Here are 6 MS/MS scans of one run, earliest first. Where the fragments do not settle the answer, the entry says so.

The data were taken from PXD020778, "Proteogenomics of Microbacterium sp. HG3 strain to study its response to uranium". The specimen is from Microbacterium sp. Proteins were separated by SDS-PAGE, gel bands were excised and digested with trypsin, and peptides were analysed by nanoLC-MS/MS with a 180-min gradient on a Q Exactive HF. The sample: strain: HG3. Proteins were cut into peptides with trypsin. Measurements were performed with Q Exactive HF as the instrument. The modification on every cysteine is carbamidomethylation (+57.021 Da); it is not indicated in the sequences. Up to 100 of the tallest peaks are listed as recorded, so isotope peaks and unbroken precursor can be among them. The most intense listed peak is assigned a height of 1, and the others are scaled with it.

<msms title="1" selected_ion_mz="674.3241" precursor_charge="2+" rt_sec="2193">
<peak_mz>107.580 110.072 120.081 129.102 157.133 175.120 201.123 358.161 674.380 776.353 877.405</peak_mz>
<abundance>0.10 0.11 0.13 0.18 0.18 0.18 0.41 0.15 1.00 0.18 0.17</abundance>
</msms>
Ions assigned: 175.120 = y1 +R, 776.353 = y7, 877.405 = y8 +T, 358.161 = b3 +DIE, 201.123 = a2
Sequence: DIELTAQSDAER
Confidence in the match: 0.90
Alternative assignments: n/a

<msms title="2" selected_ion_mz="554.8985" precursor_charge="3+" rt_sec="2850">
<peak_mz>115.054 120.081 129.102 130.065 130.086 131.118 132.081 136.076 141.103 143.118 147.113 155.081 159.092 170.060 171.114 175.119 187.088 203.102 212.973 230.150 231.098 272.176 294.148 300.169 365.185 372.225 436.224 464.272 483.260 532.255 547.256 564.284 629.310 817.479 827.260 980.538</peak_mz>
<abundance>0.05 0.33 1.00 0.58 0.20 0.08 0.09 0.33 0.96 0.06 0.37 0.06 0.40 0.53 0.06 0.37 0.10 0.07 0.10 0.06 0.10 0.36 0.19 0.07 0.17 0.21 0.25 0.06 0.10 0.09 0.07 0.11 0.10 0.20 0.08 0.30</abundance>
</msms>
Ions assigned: -
Sequence: no peptide assigned

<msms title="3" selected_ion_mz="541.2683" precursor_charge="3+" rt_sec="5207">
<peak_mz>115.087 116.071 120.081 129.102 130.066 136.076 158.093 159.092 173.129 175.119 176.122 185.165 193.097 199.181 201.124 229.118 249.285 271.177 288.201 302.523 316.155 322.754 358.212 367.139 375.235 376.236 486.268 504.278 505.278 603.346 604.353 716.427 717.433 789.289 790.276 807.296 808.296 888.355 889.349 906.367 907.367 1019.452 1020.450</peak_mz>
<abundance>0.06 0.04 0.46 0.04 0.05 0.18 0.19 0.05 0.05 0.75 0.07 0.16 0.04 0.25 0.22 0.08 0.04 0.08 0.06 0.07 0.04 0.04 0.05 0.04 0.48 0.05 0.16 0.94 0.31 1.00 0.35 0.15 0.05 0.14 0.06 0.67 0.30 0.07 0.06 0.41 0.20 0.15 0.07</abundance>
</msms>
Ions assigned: 175.119 = y1 +R, 288.201 = y2 +L, 375.235 = y3 +S, 504.278 = y4 +E, 158.093 = y1-NH3, 271.177 = y2-NH3, 358.212 = y3-NH3, 486.268 = y4-H2O, 115.087 = a2, 173.129 = internal SL-CO, 201.124 = internal SL, 120.081 = imm(F), 176.122 = y1 isotope, 376.236 = y3 isotope, 505.278 = y4 isotope
Sequence: AAQETFADQRESLR
Confidence in the match: 0.35
Alternative assignments: n/a

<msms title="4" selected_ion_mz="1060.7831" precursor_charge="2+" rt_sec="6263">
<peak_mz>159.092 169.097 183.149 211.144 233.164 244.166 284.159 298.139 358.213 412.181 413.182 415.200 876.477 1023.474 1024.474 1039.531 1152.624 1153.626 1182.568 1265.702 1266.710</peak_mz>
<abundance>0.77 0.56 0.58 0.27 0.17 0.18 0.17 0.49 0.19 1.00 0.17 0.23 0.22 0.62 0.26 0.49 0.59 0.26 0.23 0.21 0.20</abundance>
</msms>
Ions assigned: -
Sequence: none found

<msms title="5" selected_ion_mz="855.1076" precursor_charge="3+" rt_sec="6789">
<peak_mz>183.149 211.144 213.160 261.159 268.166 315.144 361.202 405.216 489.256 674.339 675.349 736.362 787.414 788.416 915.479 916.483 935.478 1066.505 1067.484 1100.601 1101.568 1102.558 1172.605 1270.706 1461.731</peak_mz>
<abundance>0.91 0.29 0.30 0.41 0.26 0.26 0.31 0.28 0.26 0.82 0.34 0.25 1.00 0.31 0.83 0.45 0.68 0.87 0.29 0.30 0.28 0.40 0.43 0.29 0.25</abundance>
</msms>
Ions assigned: -
Sequence: no peptide assigned

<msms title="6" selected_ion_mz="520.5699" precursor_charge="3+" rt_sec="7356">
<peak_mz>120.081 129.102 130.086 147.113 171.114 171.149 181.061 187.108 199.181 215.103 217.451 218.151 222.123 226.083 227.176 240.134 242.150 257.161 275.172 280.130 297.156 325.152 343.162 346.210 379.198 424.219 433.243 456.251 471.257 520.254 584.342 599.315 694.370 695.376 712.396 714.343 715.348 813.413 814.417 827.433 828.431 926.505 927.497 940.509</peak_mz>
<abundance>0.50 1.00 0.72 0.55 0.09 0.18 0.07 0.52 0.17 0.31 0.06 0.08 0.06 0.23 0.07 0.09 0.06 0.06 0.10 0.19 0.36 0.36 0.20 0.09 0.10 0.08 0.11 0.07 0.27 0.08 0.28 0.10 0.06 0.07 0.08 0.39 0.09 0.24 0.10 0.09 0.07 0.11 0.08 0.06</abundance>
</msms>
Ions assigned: -
Sequence: unassigned